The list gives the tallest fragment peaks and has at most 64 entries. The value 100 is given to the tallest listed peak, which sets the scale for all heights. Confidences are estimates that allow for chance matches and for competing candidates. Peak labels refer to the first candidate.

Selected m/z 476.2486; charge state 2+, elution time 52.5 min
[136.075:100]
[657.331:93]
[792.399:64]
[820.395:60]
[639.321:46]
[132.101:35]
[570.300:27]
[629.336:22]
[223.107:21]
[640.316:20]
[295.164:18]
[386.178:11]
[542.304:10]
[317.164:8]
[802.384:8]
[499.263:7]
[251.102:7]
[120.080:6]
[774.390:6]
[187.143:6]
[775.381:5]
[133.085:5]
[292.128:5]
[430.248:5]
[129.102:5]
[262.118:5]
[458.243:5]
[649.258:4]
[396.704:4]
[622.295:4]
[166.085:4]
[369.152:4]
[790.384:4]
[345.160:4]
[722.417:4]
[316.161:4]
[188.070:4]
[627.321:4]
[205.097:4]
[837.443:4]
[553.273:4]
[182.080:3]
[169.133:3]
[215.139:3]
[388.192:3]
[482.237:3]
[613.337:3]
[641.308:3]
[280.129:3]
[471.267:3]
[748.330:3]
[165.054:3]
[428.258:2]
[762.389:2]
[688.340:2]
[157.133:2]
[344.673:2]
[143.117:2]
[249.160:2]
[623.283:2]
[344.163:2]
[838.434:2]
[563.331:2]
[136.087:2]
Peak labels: 132.101 = y1 +L, 295.164 = y2 +Y, 722.417 = y6, 837.443 = y7 +D, 386.178 = b3 +NDR, 499.263 = b4 +L, 570.300 = b5 +A, 657.331 = b6 +S, 820.395 = b7 +Y, 369.152 = b3-NH3, 482.237 = b4-NH3, 553.273 = b5-NH3, 639.321 = b6-H2O, 802.384 = b7-H2O, 471.267 = a4, 542.304 = a5, 629.336 = a6, 792.399 = a7, 223.107 = internal SY-CO, 251.102 = internal SY, 136.075 = immonium Y
Best candidate: NDRLASYL
Confidence: very high, 99%
Theoretical neutral mass: 950.4821 Da; Error: +0.5 ppm; Matched intensity: 76%; Cleavages seen: 7 of 7

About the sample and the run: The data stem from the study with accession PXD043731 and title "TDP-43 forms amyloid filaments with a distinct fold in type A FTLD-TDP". The sample was obtained from Homo sapiens. Cleaved with chymotrypsin. Note that the data were acquired on Orbitrap Eclipse with HCD fragmentation.